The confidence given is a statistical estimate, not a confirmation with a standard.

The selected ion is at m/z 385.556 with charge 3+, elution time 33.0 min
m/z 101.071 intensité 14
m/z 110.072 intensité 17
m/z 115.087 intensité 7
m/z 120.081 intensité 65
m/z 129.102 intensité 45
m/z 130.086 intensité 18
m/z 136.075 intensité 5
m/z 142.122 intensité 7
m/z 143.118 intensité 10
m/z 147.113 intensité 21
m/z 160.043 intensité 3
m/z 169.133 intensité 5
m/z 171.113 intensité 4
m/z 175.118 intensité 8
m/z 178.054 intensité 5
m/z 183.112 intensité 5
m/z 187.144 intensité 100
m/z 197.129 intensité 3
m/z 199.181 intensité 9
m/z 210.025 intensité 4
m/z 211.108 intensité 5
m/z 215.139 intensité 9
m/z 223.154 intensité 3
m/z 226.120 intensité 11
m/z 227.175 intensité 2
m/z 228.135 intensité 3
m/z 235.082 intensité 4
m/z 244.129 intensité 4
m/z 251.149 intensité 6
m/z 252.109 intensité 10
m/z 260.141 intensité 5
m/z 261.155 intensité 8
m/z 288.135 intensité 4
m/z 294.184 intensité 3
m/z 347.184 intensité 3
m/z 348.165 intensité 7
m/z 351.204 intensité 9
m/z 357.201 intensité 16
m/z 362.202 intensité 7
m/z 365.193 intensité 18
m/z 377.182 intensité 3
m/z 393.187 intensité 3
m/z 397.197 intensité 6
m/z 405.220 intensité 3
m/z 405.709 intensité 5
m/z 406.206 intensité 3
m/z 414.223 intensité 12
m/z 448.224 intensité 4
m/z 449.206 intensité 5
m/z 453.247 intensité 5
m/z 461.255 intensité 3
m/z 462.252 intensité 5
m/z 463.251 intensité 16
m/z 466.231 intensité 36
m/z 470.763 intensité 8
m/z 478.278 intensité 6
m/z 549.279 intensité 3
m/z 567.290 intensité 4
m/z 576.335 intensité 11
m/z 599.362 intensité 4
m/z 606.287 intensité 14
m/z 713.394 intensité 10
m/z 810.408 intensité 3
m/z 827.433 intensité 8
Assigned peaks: 147.113 [y1]; 261.155 [y2]; 362.202 [y3]; 463.251 [y4]; 576.335 [y5]; 713.394 [y6]; 357.201 [y6++]; 827.433 [y7]; 414.223 [y7++]; 470.763 [y8++]; 215.139 [b2]; 129.102 [y1-H2O]; 130.086 [y1-NH3]; 244.129 [y2-NH3]; 810.408 [y7-NH3]; 405.220 [y7-H2O++]; 405.709 [y7-NH3++]; 462.252 [y8-NH3++]; 197.129 [b2-H2O]; 187.144 [a2]; 199.181 [internal-LI-CO]; 223.154 [internal-HL-CO]; 227.175 [internal-LI]; 228.135 [internal-IN]; 251.149 [internal-HL]; 252.109 [internal-NH]; 365.193 [internal-INH]; 453.247 [internal-HLTT]; 478.278 [internal-LINH]; 110.072 [immonium H]
Best match: TLINHLTTNK
Match probability: 99%
Modifications: none | Molecular formula: C50H87N15O16 | Matched intensity: 58% | Order not fixed by the main ion series: T1-L2

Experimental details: Digestion enzyme: trypsin. Fragmentation by HCD; spectra measured on Q Exactive.